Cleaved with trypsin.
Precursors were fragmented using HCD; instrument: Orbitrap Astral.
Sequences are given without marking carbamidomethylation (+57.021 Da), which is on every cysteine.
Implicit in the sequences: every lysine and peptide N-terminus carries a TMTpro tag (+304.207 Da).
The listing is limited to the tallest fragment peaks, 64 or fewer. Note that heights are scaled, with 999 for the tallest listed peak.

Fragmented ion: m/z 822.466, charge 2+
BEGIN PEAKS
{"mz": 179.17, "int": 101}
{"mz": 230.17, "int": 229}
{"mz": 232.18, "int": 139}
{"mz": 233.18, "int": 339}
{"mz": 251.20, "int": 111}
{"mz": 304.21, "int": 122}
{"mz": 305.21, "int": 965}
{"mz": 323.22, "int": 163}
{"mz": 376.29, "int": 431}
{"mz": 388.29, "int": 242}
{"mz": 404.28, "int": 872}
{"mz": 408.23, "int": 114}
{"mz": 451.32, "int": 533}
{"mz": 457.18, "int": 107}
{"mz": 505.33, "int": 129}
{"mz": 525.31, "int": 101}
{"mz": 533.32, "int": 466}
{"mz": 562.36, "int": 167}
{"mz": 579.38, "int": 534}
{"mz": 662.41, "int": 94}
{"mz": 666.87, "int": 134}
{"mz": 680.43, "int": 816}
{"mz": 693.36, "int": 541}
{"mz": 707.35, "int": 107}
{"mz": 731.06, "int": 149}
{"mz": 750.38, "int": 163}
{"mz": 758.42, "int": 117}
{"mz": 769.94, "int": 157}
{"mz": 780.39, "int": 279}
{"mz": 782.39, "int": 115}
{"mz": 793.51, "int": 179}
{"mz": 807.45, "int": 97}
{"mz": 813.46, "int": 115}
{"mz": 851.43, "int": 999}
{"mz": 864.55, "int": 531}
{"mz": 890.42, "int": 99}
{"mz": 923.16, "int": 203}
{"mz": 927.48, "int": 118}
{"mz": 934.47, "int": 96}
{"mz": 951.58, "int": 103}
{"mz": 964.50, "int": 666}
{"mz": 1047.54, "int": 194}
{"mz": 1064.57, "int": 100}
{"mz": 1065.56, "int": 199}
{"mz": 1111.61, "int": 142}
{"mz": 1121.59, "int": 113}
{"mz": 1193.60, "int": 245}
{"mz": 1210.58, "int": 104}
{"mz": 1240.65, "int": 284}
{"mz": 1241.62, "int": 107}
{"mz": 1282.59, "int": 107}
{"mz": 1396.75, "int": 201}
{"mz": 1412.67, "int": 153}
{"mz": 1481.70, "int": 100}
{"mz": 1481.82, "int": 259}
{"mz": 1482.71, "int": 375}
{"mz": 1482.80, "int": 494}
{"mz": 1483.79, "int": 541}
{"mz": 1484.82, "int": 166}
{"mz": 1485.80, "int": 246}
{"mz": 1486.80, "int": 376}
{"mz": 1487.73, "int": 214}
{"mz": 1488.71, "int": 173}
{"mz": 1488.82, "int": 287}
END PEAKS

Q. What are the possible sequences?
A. VECSALTQK
Posterior probability: 99%
Competing matches: none close

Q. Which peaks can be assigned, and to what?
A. {"intact tag": 305.21, "a1": 376.29, "b1": 404.28, "y1": 451.32, "a2": 505.33, "b2": 533.32, "y2-NH3": 562.36, "y2": 579.38, "y3-H2O": 662.41, "y3": 680.43, "b3": 693.36, "b4": 780.39, "y4": 793.51, "parent-H2O++": 813.46, "b5": 851.43, "y5": 864.55, "y6": 951.58, "b6": 964.50, "b7-H2O": 1047.54, "b7": 1065.56, "y7": 1111.61, "b8": 1193.60, "y8": 1240.65}

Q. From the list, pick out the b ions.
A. b1, b2, b3, b4, b5, b6, b7 and b8.

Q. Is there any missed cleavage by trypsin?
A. Count: 0.

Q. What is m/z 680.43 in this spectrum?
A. m/z 680.43 is labelled y3, which refers to the last 3 residues (TQK), charge 1+.

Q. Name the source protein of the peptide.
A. Cell division control protein 42 homolog (CDC42, P60953), residues 155 to 163 (shared; other genes: 1).